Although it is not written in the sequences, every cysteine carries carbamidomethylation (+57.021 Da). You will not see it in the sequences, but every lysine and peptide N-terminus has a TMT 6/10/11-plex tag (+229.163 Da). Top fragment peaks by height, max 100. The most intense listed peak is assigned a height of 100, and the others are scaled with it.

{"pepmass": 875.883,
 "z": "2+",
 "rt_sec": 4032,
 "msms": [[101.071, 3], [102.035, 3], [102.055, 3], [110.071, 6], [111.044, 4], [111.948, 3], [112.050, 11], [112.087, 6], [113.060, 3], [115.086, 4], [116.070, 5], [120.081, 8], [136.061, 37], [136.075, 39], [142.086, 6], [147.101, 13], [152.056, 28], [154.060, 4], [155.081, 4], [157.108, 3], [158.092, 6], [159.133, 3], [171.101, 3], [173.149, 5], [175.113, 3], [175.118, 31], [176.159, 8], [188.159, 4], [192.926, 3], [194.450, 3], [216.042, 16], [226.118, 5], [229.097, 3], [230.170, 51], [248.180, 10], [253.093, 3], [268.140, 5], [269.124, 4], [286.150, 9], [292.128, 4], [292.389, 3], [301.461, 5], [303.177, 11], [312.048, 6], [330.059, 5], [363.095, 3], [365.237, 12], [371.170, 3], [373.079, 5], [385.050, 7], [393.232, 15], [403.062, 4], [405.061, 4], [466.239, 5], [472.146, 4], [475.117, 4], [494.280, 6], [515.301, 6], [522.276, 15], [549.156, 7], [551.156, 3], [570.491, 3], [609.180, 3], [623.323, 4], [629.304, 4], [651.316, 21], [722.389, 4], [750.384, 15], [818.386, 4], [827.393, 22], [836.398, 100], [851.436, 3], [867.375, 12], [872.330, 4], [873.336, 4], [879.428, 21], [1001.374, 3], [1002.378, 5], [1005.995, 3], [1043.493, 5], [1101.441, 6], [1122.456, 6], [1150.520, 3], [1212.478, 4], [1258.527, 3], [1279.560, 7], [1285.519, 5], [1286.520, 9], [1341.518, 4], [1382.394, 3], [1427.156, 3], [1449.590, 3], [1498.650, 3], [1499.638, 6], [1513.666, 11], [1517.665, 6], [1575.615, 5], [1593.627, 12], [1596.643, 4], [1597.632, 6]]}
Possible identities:
1. YEEVEY(+79.97)YYQR (confident, 99%)
Molecular formula: C75[13C]4H109N15[15N]O27P | Matched intensity: 39% | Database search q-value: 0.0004 | Protein's organism: Homo sapiens | Measured neutral mass: 1749.751 Da | Residues the ladder does not order: none
Peaks accounted for: 101.071 (imm. Q), 102.055 (imm. E), 112.087 (imm. R-NH3), 136.075 (imm. Y), 157.108 (y1-H2O), 158.092 (y1-NH3), 175.118 (y1), 216.042 (imm. Y(ph)), 230.170 (cleaved tag), 286.150 (y2-NH3), 303.177 (y2), 365.237 (a1), 393.232 (b1), 466.239 (y3), 472.146 (int. VEY(+79.97)), 494.280 (a2), 522.276 (b2), 623.323 (a3), 629.304 (y4), 651.316 (b3), 722.389 (a4), 750.384 (b4), 851.436 (a5), 872.330 (y5), 873.336 (y5+i), 879.428 (b5), 1001.374 (y6), 1122.456 (b6), 1285.519 (b7)

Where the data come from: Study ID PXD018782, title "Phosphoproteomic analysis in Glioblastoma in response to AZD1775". Species: Homo sapiens. Experimental condition: strain: patient-derived xenograft line GBM12; material: glioblastoma xenograft tumour tissue; health: glioblastoma; method: TMT5plex labelling. Protease used: trypsin. Fragmentation was carried out by HCD.